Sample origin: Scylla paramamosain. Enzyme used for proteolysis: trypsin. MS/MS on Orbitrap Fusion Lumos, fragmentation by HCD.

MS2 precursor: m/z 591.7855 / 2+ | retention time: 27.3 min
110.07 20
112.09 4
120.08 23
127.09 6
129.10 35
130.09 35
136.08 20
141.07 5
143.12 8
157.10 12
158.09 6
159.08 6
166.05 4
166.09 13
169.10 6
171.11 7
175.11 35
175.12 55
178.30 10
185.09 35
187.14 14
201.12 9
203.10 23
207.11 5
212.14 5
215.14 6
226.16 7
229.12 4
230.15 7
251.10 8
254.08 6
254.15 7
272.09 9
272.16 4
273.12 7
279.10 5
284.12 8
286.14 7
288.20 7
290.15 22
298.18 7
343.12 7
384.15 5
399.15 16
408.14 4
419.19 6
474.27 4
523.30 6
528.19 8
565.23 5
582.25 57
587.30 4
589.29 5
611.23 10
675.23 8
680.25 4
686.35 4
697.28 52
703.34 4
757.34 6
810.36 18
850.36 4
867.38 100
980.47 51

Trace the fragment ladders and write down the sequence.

The precursor's neutral mass is 1181.556 Da, given m/z 591.7855 and charge 2+.

From the C-terminus, the y series, with water plus one proton (19.018) as its origin:
y1 175.12: +156.10 = R
y2 290.15: +115.03 = D
y3 419.19: +129.04 = E
y4 582.25: +163.06 = Y
y5 697.28: +115.03 = D
y6 810.36: +113.08 = L/I
y7 867.38: +57.02 = G
y8 980.47: +113.09 = L/I
What remains between the final y ion and the whole peptide (MH+)? 202.09 = a gap that could be A + M, or T + T

Together the steps give [202.09 Da]LGLDYEDR, with each open stretch written as its mass. Leu and Ile weigh the same, so both are written L.

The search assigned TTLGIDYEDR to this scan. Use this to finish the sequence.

Gap 202.09 -> TT (202.095)
Peptide mass: 1181.556 Da (calculated).

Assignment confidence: high, 99%
Annotation: 112.09 is R-NH3 immonium | 136.08 is Y immonium | 143.12 is internal LG-CO | 158.09 is y1-NH3 | 171.11 is internal LG | 175.11 is a2 | 175.12 is y1 | 185.09 is b2-H2O | 187.14 is internal TL-CO | 201.12 is internal ID-CO | 203.10 is b2 | 215.14 is internal TL | 229.12 is internal ID | 251.10 is internal DY-CO | 254.15 is internal TLG-H2O | 272.16 is internal TLG | 273.12 is y2-NH3 | 279.10 is internal DY | 286.14 is internal GID | 290.15 is y2 | 298.18 is b3-H2O | 408.14 is internal DYE | 419.19 is y3 | 565.23 is y4-NH3 | 582.25 is y4 | 680.25 is y5-NH3 | 697.28 is y5 | 810.36 is y6 | 850.36 is y7-NH3 | 867.38 is y7 | 980.47 is y8